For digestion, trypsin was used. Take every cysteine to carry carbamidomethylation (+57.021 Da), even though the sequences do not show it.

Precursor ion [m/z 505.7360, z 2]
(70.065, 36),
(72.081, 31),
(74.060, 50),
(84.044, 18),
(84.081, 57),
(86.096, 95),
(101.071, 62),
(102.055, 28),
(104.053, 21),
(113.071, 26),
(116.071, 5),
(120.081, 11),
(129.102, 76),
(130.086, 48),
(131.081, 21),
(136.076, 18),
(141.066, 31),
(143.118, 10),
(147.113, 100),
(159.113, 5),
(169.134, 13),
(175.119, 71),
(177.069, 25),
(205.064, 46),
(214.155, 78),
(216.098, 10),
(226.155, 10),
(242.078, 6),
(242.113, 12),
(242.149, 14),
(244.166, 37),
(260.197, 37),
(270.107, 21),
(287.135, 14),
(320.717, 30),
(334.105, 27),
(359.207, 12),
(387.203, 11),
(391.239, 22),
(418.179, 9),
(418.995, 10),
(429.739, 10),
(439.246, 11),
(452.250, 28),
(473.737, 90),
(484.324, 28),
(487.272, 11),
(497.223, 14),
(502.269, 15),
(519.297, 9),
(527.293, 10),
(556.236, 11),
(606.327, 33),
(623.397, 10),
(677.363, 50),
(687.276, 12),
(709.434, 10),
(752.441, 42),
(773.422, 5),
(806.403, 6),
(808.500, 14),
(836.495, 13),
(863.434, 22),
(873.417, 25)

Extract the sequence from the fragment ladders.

The precursor ion at m/z 505.7360 carries charge 2+, so its neutral mass is 1009.457 Da.

Here is the y series, read from the C-terminus and starting from water plus a proton (19.018):
y1 147.113: +128.095 = K
y2 260.197: +113.084 = L/I
y3 391.239: +131.042 = M
y4 519.297: +128.058 = Q
y5 606.327: +87.030 = S
y6 677.363: +71.036 = A
y7 806.403: +129.040 = E
y8 863.434: +57.031 = G
Delta mass, final y ion to intact peptide (MH+): 147.03 = M(+15.99)

Start at 1.007 (a proton) and follow the b series from the N-terminus:
b2 205.064: +204.057 = possibly G + M(+15.99) (order not shown)
b3 334.105: +129.041 = E

The peptide M[+15.9949]GEASQMLK is the match, with a theoretical mass of 1009.457 Da. The mass differences alone cannot distinguish L from I.

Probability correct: 0.99
Identified fragments: 84.044 (Imm-E-H2O); 84.081 (Imm-K-NH3); 86.096 (Imm-L/I); 101.071 (Imm-Q); 102.055 (Imm-E); 104.053 (Imm-M); 129.102 (y1-H2O); 130.086 (y1-NH3); 141.066 (b2-CH4SO); 147.113 (y1); 177.069 (a2); 205.064 (b2); 260.197 (y2); 270.107 (b3-CH4SO); 287.135 (int(ASQ)); 334.105 (b3); 391.239 (y3); 418.179 (int(ASQM)); 473.737 (precursor-CH4SO++); 497.223 (precursor-NH3++); 502.269 (y4-NH3); 519.297 (y4); 556.236 (b6-CH4SO); 606.327 (y5); 677.363 (y6); 687.276 (b7-CH4SO); 806.403 (y7); 863.434 (y8)